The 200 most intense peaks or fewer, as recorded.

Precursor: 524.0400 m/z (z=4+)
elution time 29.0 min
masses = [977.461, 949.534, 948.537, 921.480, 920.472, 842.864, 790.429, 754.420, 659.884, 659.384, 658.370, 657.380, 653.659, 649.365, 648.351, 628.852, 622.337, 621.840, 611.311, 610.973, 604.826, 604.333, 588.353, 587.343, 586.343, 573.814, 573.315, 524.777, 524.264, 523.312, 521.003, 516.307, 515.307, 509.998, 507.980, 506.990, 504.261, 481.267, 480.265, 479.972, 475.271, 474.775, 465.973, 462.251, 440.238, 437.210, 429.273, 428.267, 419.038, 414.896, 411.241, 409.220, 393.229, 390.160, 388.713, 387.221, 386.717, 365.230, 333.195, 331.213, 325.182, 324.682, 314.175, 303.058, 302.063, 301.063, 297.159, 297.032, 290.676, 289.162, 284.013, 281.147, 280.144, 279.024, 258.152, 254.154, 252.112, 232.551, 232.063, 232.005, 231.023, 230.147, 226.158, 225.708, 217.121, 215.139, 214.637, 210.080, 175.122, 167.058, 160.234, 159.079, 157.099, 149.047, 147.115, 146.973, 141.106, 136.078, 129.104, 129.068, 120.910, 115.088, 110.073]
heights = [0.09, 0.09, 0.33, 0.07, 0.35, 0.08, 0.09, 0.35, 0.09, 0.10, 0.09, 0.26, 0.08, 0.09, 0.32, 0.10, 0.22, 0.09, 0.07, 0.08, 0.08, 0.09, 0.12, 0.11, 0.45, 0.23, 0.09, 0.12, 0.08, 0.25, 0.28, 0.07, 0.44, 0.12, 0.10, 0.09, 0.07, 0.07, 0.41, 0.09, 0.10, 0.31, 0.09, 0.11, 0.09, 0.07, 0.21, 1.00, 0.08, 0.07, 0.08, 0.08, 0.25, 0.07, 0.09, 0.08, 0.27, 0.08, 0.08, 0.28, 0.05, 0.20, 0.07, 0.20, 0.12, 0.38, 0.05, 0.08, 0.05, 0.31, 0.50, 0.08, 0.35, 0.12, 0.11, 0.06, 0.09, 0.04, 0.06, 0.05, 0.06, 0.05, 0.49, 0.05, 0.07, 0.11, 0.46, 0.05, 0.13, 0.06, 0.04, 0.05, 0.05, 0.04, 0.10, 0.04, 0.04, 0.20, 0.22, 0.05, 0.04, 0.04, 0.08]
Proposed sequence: AAHISPAQGSPKPPPAASPGVR
Posterior probability: 0.99
PTMs: none
Elemental formula: C92H149N29O27
Calculated mass: 2092.1178 Da
From protein: Transcription factor EB (TFEB, P19484)
Location: 105-126
Species: Homo sapiens
Observed mass: 2092.131 Da
Fragment annotation: 110.073 Imm-H; 115.088 a2; 129.104 GV-CO internal; 157.099 GV internal; 159.079 AS internal; 175.122 y1; 214.637 y4^2; 215.139 y4^2 13C; 226.158 PK internal; 254.154 PGV internal; 258.152 y5^2; 280.144 b3; 281.147 b3 13C; 289.162 b6^2; 297.159 PAQ internal; 324.682 b7^2; 325.182 b7^2 13C; 331.213 y3; 388.713 b8^2; 393.229 b4; 411.241 y4-NH3; 414.896 b13^3; 428.267 y4; 429.273 y4 13C; 462.251 b5-H2O; 474.775 y10^2; 480.265 b5; 481.267 b5 13C; 515.307 y5; 516.307 y5 13C; 573.315 b12^2; 586.343 y6; 587.343 y6 13C; 621.840 b13^2; 648.351 b7; 657.380 y7; 659.384 y14^2; 659.884 y14^2 13C; 754.420 y8; 920.472 b10; 921.480 b10 13C; 948.537 y10; 949.534 y10 13C

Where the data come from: This one is from Homo sapiens. The method of fragmentation was HCD.